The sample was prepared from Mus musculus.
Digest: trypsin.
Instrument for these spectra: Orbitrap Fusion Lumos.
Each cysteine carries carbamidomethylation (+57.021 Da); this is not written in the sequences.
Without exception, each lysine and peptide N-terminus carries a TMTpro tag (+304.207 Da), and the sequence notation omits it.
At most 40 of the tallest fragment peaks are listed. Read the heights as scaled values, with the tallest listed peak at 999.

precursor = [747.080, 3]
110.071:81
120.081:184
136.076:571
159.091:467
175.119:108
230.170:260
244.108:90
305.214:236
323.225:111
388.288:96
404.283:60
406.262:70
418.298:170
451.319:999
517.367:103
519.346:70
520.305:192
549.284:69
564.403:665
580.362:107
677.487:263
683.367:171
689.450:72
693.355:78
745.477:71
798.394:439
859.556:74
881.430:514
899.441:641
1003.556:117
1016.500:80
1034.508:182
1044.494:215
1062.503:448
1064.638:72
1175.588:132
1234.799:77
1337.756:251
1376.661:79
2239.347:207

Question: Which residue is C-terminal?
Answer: Lysine (K).

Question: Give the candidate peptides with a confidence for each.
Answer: GGTYDTYIGSGWLIK
ID confidence: 99%

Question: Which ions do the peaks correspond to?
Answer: {"451.319": "y1", "564.403": "y2", "899.441": "b6", "136.076": "imm Y", "881.430": "b6-H2O", "159.091": "imm W", "1062.503": "b7", "798.394": "b5", "677.487": "y3", "305.214": "intact tag", "1044.494": "b7-H2O", "520.305": "b3", "1034.508": "a7", "683.367": "b4", "1175.588": "b8", "580.362": "y8-H2O^2+", "244.108": "internal-GW", "1376.661": "b11", "1064.638": "y7"}

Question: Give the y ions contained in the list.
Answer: y1, y2, y3 and y7.